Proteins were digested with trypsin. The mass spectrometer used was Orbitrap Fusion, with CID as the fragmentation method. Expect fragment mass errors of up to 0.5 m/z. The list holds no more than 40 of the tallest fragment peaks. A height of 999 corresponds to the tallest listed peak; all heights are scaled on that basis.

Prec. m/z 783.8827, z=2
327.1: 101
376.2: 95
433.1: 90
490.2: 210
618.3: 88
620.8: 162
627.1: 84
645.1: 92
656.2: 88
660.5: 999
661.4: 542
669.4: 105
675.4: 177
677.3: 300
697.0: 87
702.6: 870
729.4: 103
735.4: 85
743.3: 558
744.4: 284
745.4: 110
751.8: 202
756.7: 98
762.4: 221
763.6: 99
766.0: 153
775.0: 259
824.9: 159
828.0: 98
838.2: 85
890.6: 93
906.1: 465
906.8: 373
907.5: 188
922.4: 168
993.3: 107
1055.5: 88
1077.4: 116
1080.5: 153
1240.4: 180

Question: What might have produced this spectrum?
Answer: NVLC[Carbamidomethyl]SAC[Carbamidomethyl]SGQGGK[TMT6plex]
Certainty: secure

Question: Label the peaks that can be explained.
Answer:
y11^2	677.3
parent-H2O^2	775.0
y6	762.4
y3	490.2
y10	1240.4
y5	675.4
y7	922.4
y10^2	620.8
y9	1080.5
b10	1077.4
y8	993.3
b3	327.1
y1	376.2
b6	645.1
y2	433.1
y4	618.3
b6-H2O	627.1

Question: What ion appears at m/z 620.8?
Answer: The ion y10^2 gives the peak at m/z 620.8; it corresponds to the last 10 residues (CSACSGQGGK), charge 2+.

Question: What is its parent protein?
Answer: DnaJ homolog subfamily A member 2 (DNAJA2, O60884), residues 140 to 152.

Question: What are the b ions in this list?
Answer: b3, b6 and b10.